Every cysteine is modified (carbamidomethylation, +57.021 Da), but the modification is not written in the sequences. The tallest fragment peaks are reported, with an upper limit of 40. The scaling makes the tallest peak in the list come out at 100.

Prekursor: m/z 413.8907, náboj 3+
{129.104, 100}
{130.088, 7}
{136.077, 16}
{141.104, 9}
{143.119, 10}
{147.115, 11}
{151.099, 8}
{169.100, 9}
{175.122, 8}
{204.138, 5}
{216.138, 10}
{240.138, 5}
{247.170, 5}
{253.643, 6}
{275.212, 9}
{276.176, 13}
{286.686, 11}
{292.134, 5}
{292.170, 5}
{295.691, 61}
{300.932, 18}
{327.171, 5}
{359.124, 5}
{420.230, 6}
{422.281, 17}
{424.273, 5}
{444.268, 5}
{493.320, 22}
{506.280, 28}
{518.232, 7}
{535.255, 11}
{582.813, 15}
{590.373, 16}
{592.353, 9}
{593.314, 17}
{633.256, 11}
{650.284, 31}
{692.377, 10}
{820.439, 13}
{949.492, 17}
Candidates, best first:
- KYQDDPAFKK	99%
Modifications: none; Elemental formula: C57H86N14O17; Error: +16.7 ppm; Cleavages seen: 8 of 9; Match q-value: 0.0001; Measured neutral mass: 1238.650 Da
Fragment annotation:
ion	m/z
y1	147.12
y2	275.21
y3	422.28
y4	493.32
y5	590.37
y5++	295.69
y7	820.44
b2	292.17
b3	420.23
b4	535.26
b5	650.28
y1-H2O	129.10
y1-NH3	130.09
b4-NH3	518.23
b5-NH3	633.26
QDD internal	359.12
PAFK internal	444.27
imm Y	136.08

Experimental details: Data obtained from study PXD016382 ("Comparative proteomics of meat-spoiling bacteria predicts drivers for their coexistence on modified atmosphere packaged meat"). The sample: material: bacterial cells; medium: meat simulation medium; time: exponential growth phase. The peptides result from digestion with trypsin. Acquisition details: instrument Q Exactive HF-X, fragmentation HCD.